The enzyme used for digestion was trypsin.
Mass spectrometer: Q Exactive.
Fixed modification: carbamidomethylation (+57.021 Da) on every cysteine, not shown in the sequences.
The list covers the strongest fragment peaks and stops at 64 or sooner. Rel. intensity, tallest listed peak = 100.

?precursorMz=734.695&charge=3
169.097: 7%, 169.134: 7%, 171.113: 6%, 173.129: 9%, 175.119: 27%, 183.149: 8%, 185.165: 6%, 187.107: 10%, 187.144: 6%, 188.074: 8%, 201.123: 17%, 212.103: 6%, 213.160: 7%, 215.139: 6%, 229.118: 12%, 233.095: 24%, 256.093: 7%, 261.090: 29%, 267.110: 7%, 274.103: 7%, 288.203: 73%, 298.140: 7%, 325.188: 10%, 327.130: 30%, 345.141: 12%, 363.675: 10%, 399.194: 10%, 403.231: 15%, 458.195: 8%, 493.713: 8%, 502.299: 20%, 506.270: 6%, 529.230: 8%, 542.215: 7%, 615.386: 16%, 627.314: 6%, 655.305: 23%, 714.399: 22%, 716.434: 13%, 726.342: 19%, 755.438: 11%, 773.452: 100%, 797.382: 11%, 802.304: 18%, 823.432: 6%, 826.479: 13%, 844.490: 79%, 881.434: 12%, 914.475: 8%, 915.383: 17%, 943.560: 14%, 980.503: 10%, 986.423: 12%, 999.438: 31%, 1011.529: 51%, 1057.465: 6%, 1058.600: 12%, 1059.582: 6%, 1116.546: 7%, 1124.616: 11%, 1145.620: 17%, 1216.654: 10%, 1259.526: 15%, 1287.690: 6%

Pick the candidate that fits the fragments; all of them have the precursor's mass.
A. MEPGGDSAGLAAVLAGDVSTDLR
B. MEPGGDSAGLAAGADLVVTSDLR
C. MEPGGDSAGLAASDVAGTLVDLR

MEPGGDSAGLAASDVAGTLVDLR (C). Matched fragment ions of the b and y series: 11 for A, 11 for B and 18 for C.

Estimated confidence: 0.99
Peak annotations:
171.113 GL internal
175.119 y1
185.165 LV-CO internal
187.144 TL-CO internal
201.123 DL-CO internal
212.103 PGG internal
213.160 LV internal
215.139 TL internal
229.118 DL internal
233.095 a2
256.093 DSA-H2O internal
261.090 b2
274.103 DSA internal
288.203 y2
327.130 PGGD internal
345.141 AASD internal
403.231 y3
502.299 y4
615.386 y5
716.434 y6
755.438 y7-H2O
773.452 y7
802.304 b9
826.479 y8-H2O
844.490 y8
915.383 b10
943.560 y9
986.423 b11
1057.465 b12
1145.620 y11
1216.654 y12
1259.526 b14
1287.690 y13